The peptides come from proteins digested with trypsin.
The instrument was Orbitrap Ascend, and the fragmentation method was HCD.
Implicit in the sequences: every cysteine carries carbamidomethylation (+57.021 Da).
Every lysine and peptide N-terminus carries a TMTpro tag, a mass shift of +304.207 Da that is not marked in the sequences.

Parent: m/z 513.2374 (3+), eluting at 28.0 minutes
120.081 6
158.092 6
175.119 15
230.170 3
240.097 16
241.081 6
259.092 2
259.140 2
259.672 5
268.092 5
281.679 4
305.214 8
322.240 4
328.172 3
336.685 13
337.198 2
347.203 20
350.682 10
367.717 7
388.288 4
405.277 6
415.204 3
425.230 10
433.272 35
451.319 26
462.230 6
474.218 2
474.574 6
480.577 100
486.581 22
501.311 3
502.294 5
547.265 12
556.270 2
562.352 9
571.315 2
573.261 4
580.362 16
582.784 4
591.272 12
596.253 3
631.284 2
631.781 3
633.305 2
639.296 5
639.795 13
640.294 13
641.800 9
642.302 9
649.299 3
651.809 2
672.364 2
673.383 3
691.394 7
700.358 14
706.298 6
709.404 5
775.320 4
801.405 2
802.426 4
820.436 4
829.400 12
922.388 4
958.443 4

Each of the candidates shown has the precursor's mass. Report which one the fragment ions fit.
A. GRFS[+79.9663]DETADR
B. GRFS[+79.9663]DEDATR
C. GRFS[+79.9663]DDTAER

Option: B; peptide: GRFS[+79.9663]DEDATR. Counting the matched b and y ions gives 6 for A, 8 for B and 5 for C.

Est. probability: 99%
Fragment annotation: 480.577: precursor-98(3+); 347.203: y3; 175.119: y1; 547.265: b7-98(2+); 591.272: y5; 425.230: b5-98(2+); 305.214: whole tag; 367.717: b4-98(2+); 120.081: imm F; 706.298: y6; 158.092: y1-17; 462.230: y4; 259.672: b2(2+); 922.388: y8-98; 775.320: y7-98; 582.784: b8-98(2+); 573.261: y5-18; 596.253: b7(2+); 501.311: b2-17; 633.305: b9-98(2+); 474.218: b5(2+); 259.140: y2-17